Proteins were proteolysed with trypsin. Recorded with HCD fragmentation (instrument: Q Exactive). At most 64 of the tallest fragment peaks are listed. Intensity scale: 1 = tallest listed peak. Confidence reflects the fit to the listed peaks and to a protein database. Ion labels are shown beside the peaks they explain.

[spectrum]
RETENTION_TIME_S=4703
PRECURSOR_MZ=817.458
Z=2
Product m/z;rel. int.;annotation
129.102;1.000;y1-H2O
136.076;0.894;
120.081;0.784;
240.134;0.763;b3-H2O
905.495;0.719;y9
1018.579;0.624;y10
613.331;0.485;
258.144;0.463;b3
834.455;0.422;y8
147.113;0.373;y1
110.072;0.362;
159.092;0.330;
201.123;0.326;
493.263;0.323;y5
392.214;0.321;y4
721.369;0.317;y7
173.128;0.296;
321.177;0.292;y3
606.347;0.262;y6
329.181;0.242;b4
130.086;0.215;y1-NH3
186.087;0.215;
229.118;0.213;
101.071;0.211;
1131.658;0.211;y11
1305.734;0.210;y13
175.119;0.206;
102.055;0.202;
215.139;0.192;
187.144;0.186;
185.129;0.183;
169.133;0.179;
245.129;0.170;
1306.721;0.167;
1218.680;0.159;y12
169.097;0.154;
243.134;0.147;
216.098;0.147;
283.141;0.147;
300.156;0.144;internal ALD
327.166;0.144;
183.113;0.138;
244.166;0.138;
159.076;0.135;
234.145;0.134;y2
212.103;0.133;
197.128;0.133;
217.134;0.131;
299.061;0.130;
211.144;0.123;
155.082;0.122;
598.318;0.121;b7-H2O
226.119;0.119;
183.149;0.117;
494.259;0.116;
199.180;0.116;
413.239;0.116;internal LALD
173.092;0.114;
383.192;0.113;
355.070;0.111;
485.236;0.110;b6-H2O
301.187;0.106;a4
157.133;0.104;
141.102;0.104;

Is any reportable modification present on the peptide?
No, there is none to report.

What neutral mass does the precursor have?
Mass (neutral) 1632.901 Da, computed as (m/z − 1.00728) × 2.

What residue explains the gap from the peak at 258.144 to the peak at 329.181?
The match is alanine (A): gap 71.037, residue mass 71.037.

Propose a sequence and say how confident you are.
GSLASSLLALDLTASSK
Confidence in the match: near certain, 99%

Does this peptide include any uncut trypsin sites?
No site was missed.

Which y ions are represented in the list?
y1, y2, y3, y4, y5, y6, y7, y8, y9, y10, y11, y12 and y13.